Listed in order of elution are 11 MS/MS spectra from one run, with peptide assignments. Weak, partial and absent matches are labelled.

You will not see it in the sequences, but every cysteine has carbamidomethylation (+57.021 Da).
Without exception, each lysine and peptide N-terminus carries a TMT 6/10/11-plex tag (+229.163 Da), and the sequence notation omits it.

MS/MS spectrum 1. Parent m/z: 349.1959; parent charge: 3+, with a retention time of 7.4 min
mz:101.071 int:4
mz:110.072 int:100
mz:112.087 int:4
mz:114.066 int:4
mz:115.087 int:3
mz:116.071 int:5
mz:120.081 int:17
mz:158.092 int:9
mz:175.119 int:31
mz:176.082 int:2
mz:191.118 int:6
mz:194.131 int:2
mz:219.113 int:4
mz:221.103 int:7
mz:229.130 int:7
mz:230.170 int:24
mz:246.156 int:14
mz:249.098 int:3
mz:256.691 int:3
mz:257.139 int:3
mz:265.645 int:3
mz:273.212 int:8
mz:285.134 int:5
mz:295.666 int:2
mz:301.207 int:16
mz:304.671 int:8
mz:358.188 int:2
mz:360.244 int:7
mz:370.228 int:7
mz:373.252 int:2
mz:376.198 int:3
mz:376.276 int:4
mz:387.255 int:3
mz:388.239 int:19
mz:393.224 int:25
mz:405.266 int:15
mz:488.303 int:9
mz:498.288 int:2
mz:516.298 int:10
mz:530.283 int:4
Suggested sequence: ASQHFAR
Conf.: 0.99
Could also be: nothing close
Source protein: Collagen alpha-3(VI) chain (COL6A3, P12111)
Labelled peaks:
101.071  Q immonium
110.072  H immonium
112.087  R-NH3 immonium
120.081  F immonium
158.092  y1-NH3
175.119  y1
191.118  int. FA-CO
219.113  int. FA
229.130  y2-NH3
230.170  cleaved tag
246.156  y2
257.139  int. HF-CO
265.645  y4²⁺
273.212  a1
285.134  int. HF
301.207  b1
360.244  a2
370.228  b2-H2O
376.198  y3-NH3
388.239  b2
393.224  y3
488.303  a3
498.288  b3-H2O
516.298  b3
530.283  y4

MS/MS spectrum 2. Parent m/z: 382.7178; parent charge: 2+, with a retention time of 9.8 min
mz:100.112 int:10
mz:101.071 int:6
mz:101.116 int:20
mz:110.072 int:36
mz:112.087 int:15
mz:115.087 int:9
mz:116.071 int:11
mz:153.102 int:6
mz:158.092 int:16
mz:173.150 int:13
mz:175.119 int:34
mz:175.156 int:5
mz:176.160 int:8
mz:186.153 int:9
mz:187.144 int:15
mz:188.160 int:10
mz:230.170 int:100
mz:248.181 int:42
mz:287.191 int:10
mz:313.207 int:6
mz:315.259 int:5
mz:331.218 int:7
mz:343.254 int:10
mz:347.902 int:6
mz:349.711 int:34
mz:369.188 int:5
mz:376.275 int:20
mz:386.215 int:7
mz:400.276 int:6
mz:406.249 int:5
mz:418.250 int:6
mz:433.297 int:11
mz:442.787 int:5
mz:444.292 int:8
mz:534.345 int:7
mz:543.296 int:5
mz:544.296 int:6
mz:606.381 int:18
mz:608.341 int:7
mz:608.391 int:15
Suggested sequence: unknown

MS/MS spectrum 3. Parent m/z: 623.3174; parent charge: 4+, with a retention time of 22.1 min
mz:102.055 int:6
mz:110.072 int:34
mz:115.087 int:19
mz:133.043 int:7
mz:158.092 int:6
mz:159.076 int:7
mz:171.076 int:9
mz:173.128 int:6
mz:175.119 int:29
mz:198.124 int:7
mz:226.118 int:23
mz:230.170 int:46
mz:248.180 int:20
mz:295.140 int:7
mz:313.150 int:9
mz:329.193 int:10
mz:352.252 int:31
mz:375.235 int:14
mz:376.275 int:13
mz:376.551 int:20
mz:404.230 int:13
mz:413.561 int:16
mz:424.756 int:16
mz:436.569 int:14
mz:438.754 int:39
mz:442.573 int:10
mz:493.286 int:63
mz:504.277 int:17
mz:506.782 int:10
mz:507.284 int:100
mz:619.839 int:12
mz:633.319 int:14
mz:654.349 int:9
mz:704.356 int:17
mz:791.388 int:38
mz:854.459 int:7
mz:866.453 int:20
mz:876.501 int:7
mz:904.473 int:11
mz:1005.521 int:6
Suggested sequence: KCEHPQSCTLSAEESIR
Conf.: 0.99
Could also be: nothing close
Source protein: Integrin beta-like protein 1 (ITGBL1, O95965)
Labelled peaks:
102.055  E immonium
110.072  H immonium
133.043  C(cam) immonium
158.092  y1-NH3
159.076  int. SA
175.119  y1
198.124  int. PQ-CO
226.118  int. PQ
230.170  cleaved tag
295.140  int. PQS-H2O
313.150  int. PQS
375.235  y3
413.561  b6³⁺
438.754  b3²⁺
442.573  b7³⁺
504.277  y4
507.284  b4²⁺
619.839  b6²⁺
633.319  y5
654.349  b7-H2O²⁺
704.356  y6
791.388  y7
876.501  b3
904.473  y8
1005.521  y9

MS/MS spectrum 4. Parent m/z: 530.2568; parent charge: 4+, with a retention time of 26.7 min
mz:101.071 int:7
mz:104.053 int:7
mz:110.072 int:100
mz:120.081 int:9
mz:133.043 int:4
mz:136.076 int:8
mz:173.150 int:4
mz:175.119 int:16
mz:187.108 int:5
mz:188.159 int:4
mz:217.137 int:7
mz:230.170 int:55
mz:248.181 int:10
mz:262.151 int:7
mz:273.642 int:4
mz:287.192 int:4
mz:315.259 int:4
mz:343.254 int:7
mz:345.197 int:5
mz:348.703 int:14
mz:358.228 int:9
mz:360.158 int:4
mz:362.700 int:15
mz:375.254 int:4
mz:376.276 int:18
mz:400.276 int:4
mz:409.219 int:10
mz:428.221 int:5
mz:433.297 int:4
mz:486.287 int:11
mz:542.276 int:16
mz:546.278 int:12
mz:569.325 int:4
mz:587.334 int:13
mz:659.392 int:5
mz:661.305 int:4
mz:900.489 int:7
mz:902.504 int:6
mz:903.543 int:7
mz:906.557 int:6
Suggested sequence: QQTHMLDVM[Oxidation]QDHFSR
Conf.: 0.98
Could also be: nothing close
Source protein: Clusterin (CLU, P10909)
Labelled peaks:
101.071  Q immonium
104.053  M immonium
110.072  H immonium
120.081  F immonium
175.119  y1
230.170  cleaved tag
262.151  y2
273.642  y4²⁺
358.228  b1
360.158  int. MLD
362.700  b4²⁺
409.219  y3
428.221  b5²⁺
486.287  b2
542.276  b7²⁺
546.278  y4
569.325  b3-H2O
587.334  b3
661.305  y5

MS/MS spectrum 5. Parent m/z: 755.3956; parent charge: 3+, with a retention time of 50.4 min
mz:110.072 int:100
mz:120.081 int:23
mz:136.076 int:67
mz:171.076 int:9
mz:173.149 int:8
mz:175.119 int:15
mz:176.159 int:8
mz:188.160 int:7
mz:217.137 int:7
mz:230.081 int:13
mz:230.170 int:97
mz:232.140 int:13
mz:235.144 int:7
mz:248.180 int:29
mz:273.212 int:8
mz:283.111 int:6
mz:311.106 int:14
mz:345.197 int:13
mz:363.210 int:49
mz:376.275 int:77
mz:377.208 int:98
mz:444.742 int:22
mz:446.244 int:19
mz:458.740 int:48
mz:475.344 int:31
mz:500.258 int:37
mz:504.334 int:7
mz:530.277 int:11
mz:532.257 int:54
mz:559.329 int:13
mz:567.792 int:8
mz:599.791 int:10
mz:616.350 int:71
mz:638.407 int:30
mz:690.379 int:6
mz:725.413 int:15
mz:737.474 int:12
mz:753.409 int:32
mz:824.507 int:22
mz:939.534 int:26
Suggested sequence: SELGHYM[Oxidation]YVDSVYVK
Conf.: 0.99
Could also be: nothing close
Source protein: MAM domain-containing protein 2 (MAMDC2, Q7Z304)
Labelled peaks:
110.072  H immonium
136.076  Y immonium
230.170  cleaved tag
283.111  int. YM[Oxidation]-CO
311.106  int. YM[Oxidation]
376.275  y1
377.208  b5²⁺
446.244  b2
458.740  b6²⁺
475.344  y2
532.257  b7²⁺
559.329  b3
616.350  b4
638.407  y3
725.413  a5
737.474  y4
753.409  b5
824.507  y5
939.534  y6

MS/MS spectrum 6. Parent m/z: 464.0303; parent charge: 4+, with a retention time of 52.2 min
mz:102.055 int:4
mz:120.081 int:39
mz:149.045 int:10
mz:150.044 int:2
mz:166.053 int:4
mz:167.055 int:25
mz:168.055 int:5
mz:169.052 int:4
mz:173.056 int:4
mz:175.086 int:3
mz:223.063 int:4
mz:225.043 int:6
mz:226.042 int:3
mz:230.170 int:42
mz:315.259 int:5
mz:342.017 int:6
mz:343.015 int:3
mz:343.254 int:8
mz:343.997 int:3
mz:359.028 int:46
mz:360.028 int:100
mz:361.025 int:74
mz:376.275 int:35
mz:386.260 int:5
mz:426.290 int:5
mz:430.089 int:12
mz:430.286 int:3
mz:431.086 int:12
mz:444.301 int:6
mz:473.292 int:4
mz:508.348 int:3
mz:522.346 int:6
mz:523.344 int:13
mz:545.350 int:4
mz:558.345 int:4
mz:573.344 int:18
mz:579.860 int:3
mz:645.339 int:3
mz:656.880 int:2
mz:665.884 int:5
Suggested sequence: ITEIKDGDFK
Conf.: 0.99
Could also be: nothing close
Source protein: Decorin (DCN, P07585)
Labelled peaks:
102.055  E immonium
120.081  F immonium
230.170  cleaved tag
315.259  a1
343.254  b1
376.275  y1
426.290  b2-H2O
444.301  b2
522.346  b5²⁺
523.344  y2
545.350  a3
573.344  b3
579.860  b6²⁺
645.339  int. KDGD
656.880  b8-H2O²⁺
665.884  b8²⁺

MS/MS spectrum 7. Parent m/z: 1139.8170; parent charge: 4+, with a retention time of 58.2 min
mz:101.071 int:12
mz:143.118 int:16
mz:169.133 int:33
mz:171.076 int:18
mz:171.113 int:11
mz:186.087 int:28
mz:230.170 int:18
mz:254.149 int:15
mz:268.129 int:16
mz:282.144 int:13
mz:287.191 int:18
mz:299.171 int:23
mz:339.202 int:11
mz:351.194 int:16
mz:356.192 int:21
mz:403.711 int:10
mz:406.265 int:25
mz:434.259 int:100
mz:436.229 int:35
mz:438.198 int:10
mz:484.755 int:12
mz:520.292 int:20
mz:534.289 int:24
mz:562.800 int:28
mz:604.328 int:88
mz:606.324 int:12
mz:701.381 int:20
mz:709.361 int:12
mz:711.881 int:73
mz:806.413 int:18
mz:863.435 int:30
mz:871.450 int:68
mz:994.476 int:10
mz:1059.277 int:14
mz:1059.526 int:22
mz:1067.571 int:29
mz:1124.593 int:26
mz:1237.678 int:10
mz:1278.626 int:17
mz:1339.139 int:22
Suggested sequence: unknown

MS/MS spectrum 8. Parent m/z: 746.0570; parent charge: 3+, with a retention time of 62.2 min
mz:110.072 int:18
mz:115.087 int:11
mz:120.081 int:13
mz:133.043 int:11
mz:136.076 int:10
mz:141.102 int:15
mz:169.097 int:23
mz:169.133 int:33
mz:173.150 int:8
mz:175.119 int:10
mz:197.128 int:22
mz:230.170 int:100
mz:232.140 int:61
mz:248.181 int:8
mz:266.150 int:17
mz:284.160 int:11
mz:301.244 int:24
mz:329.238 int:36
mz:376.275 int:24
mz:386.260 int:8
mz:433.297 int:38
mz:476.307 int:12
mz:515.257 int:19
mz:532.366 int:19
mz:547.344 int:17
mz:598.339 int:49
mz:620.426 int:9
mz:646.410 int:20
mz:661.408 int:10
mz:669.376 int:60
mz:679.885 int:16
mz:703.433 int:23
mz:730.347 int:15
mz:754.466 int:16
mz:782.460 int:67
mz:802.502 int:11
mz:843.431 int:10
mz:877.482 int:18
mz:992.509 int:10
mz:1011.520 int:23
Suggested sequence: VGPDALPVSCPALNTPADGR
Conf.: 0.99
Could also be: nothing close
Source protein: Fibulin-7 (FBLN7, Q53RD9)
Labelled peaks:
133.043  C(cam) immonium
141.102  int. PA-CO
169.097  int. PA
169.133  int. PV-CO
175.119  y1
197.128  int. PV
230.170  cleaved tag
232.140  y2
266.150  int. PVS-H2O
284.160  int. PVS
301.244  a1
329.238  b1
386.260  b2
515.257  y5
598.339  b4
669.376  b5
730.347  y7
754.466  a6
782.460  b6
843.431  y8
1011.520  y10

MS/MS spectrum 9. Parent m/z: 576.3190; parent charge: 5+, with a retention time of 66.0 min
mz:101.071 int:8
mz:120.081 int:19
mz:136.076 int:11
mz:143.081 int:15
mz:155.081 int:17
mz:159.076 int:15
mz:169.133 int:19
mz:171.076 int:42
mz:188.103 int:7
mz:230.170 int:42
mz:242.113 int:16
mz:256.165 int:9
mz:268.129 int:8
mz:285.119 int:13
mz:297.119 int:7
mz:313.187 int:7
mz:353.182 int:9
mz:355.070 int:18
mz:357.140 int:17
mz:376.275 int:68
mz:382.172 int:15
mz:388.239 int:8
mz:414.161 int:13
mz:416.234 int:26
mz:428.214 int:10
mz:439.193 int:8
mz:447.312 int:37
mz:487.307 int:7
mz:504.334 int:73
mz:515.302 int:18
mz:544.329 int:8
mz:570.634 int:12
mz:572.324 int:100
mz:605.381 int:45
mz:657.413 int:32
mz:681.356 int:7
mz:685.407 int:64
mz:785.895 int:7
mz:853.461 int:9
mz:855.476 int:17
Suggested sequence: unidentified

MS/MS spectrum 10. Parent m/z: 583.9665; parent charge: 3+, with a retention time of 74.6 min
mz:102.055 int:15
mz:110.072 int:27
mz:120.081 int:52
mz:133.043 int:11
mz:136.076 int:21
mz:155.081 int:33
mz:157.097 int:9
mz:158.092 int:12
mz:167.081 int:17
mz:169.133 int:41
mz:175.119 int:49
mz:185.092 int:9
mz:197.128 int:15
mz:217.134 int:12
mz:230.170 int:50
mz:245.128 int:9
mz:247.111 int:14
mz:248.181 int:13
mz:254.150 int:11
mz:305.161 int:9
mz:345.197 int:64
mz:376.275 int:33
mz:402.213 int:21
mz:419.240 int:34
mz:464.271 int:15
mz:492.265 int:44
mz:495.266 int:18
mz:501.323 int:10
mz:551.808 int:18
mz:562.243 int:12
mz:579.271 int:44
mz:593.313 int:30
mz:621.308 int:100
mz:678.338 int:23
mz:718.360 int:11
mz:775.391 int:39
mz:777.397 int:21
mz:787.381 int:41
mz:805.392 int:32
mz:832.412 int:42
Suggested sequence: DFEPSLGPVCPFR
Conf.: 0.99
Could also be: nothing close
Source protein: Decorin (DCN, P07585)
Labelled peaks:
102.055  E immonium
120.081  F immonium
133.043  C(cam) immonium
155.081  int. GP
157.097  int. PS-CO
158.092  y1-NH3
167.081  int. PS-H2O
169.133  int. PV-CO
175.119  y1
185.092  int. PS
197.128  int. PV
217.134  int. PF-CO
230.170  cleaved tag
245.128  int. PF
254.150  int. GPV
305.161  y2-NH3
345.197  b1
402.213  y3-NH3
419.240  y3
464.271  a2
492.265  b2
562.243  y4-NH3
579.271  y4
593.313  a3
621.308  b3
678.338  y5
718.360  b4
775.391  y6
777.397  a5
787.381  b5-H2O
805.392  b5
832.412  y7

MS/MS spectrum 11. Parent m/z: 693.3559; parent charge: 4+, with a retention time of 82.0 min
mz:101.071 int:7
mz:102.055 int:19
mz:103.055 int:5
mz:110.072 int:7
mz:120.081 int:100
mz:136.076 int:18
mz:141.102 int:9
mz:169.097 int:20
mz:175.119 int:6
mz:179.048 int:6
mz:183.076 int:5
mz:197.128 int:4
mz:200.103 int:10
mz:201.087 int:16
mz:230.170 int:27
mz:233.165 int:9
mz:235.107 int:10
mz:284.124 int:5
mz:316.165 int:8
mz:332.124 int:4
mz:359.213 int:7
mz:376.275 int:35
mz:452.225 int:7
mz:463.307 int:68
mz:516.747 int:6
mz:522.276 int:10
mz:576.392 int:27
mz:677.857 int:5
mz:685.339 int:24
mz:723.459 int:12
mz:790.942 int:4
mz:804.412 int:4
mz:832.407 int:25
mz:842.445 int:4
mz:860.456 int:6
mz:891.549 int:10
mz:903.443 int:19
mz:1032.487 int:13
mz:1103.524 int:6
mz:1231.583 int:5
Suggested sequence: EYYFAEAQIADFSDPAFISK
Conf.: 0.99
Could also be: nothing close
Source protein: Heparin cofactor 2 (SERPIND1, P05546)
Labelled peaks:
101.071  Q immonium
102.055  E immonium
120.081  F immonium
136.076  Y immonium
141.102  int. PA-CO
169.097  int. PA
183.076  int. AE-H2O
200.103  int. AQ
201.087  int. AE
230.170  cleaved tag
235.107  int. FS
284.124  int. DPA
316.165  int. PAF
359.213  b1
376.275  y1
463.307  y2
522.276  b2
576.392  y3
685.339  b3
723.459  y4
804.412  a4
832.407  b4
891.549  y6
903.443  b5
1032.487  b6
1103.524  b7
1231.583  b8

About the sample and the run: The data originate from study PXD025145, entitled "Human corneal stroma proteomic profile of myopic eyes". The analysed material came from Homo sapiens. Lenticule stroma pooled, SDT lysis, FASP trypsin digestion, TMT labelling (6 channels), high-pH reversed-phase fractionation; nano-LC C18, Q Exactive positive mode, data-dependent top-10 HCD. Proteins were digested with trypsin. The instrument in this experiment was Q Exactive; ions were fragmented by HCD.